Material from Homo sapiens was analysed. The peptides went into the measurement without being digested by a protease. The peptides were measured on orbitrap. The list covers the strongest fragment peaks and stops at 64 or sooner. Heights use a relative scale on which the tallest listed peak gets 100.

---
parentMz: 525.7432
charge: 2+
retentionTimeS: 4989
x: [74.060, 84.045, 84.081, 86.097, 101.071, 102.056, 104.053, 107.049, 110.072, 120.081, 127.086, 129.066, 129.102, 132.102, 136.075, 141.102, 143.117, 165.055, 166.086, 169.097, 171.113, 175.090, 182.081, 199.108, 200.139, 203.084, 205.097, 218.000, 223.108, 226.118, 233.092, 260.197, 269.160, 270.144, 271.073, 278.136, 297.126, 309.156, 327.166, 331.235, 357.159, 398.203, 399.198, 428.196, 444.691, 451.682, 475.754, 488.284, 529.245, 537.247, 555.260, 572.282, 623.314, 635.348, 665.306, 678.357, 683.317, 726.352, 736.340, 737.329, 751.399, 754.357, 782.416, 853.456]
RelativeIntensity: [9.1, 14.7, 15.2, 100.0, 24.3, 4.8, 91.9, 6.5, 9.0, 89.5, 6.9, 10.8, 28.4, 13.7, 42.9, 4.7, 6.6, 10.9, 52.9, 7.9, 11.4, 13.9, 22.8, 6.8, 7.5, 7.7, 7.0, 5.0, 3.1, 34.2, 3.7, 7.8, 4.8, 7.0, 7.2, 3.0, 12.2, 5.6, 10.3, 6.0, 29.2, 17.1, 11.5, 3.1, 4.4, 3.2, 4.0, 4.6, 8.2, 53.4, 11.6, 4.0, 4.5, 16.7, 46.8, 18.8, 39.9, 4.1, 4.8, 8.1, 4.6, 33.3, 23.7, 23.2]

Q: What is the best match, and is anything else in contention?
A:
1. PQMPTQAMF (prob. 99%)

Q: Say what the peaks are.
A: 74.060 = Imm-T; 84.045 = Imm-Q-NH3; 101.071 = Imm-Q; 104.053 = Imm-M; 120.081 = Imm-F; 166.086 = y1; 175.090 = AM-CO internal; 203.084 = AM internal; 226.118 = b2; 297.126 = y2; 309.156 = PTQ-H2O internal; 327.166 = PTQ internal; 357.159 = b3; 398.203 = PTQA internal; 529.245 = PTQAM internal; 537.247 = b5-H2O; 555.260 = b5; 665.306 = b6-H2O; 683.317 = b6; 736.340 = b7-H2O; 737.329 = b7-NH3; 754.357 = b7
Probably co-isolated: TPAFFAERL, 2+, precursor 526.28. Ions: 132.102 = y1; 199.108 = b2; 270.144 = b3; 488.284 = y4; 635.348 = y5; 782.416 = y6; 853.456 = y7